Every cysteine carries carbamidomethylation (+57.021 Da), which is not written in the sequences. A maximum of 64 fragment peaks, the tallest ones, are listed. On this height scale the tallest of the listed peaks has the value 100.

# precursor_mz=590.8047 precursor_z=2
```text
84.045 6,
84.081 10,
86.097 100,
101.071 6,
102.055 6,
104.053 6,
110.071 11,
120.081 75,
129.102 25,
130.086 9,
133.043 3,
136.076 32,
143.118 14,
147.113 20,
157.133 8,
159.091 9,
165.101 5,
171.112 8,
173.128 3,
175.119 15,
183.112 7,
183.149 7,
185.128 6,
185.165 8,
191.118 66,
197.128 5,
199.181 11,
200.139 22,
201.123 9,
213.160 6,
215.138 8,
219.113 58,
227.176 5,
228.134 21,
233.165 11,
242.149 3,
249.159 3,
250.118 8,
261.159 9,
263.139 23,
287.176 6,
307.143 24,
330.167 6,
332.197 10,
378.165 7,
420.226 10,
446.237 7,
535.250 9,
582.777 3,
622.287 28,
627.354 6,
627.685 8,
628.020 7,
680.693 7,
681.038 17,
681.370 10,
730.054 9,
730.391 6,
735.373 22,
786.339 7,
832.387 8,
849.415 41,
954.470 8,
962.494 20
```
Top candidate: AFINLSDICK
Certainty: high
Close rivals: none close
Calculated mass: 1179.5958 Da; Precursor mass error: -0.8 ppm; Intensity explained: 66%; Bond coverage: 8 of 9; Species: Psylliodes chrysocephalus; Neutral mass: 1179.595 Da; Residues the ladder does not order: A1-F2
Labelled peaks:
ion	m/z
immonium K-NH3	84.081
immonium L/I	86.097
immonium F	120.081
y(1)-H2O	129.102
y(1)-NH3	130.086
immonium C(cam)	133.043
y(1)	147.113
int LS-CO	173.128
int LS-H2O	183.112
a(2)	191.118
int IN-CO	200.139
int LS	201.123
b(2)	219.113
int IN	228.134
int FI-CO	233.165
int FI	261.159
y(2)	307.143
b(3)	332.197
y(3)	420.226
b(4)	446.237
y(4)	535.250
y(5)	622.287
y(6)	735.373
y(7)-NH3	832.387
y(7)	849.415
y(8)	962.494

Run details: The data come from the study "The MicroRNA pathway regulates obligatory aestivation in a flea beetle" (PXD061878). Source species: Psylliodes chrysocephalus. Sample details: material: whole body, adult females (pool of 4). The sample was digested using trypsin. Peptides were fragmented with HCD and the spectra were recorded on Q Exactive.